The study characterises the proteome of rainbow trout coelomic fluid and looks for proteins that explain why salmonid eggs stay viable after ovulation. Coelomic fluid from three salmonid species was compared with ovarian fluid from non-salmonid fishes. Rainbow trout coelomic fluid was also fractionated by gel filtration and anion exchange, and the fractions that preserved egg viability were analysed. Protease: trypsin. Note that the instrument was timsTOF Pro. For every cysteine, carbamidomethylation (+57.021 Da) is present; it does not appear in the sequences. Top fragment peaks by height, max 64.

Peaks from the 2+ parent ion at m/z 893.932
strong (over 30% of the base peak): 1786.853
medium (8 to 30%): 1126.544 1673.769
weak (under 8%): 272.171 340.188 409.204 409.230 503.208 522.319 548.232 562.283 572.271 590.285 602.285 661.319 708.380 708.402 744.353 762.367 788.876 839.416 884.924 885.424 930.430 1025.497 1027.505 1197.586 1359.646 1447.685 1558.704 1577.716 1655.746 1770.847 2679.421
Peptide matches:
1. LPESYATWMGEIHPR, near certain, 99%
Modifications: none; Calculated monoisotopic mass: 1785.8508 Da; Explained intensity: 90%; Backbone bonds with an ion: 11 of 14; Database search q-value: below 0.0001; Residues the ladder does not order: S4-Y5, G10-E11, P14-R15
Matched peaks: [(272.171, "y2+"), (340.188, "b3+"), (409.204, "b4-H2O+"), (409.230, "y3+"), (522.319, "y4+"), (548.232, "int. PESYA"), (572.271, "b5-H2O+"), (590.285, "b5+"), (661.319, "b6+"), (708.380, "y6+"), (744.353, "b7-H2O+"), (762.367, "b7+"), (788.876, "y13++"), (839.416, "y7+"), (884.924, "precursor-H2O++"), (885.424, "precursor-NH3++"), (930.430, "b8-H2O+"), (1025.497, "y8+"), (1126.544, "y9+"), (1197.586, "y10+"), (1447.685, "y12+"), (1558.704, "y13-H2O+"), (1655.746, "y14-H2O+"), (1673.769, "y14+"), (1786.853, "precursor+")]